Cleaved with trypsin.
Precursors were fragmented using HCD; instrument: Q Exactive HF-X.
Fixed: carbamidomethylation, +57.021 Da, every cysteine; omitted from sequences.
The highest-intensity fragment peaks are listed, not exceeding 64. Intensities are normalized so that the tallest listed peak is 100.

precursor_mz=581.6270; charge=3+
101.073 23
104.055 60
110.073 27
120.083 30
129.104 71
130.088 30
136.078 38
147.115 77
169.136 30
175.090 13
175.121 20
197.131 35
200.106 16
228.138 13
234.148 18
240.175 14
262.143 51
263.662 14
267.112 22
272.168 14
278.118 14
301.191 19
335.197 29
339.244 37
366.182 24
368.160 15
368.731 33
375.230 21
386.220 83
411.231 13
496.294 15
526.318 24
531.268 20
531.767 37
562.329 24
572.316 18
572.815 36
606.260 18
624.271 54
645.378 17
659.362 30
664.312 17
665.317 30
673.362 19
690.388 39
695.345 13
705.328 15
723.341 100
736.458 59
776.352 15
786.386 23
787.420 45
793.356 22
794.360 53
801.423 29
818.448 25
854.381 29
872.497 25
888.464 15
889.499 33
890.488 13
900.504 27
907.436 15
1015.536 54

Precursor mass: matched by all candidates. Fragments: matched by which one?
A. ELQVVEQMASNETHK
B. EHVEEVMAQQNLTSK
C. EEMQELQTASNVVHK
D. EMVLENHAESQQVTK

Option B. b and y ion matches: 2 for A, 11 for B, 1 for C and 2 for D.

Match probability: 99%
Marked peaks: 723.341 (b6) | 147.115 (y1) | 129.104 (y1-H2O) | 104.055 (Imm-M) | 624.271 (b5) | 690.388 (y6) | 130.088 (y1-NH3) | 854.381 (b7) | 335.197 (y3) | 801.423 (y7-NH3) | 110.073 (Imm-H) | 818.448 (y7) | 366.182 (b3) | 562.329 (y5) | 101.073 (Imm-Q) | 267.112 (b2) | 673.362 (y6-NH3) | 606.260 (b5-H2O) | 234.148 (y2) | 705.328 (b6-H2O) | 695.345 (a6)
Further peaks fit a co-eluting peptide: RPELYQLDK/2 at m/z 581.33, with 262.143 (y2) | 375.230 (y3) | 496.294 (b4) | 659.362 (b5) | 787.420 (b6) | 900.504 (b7) | 1015.536 (b8)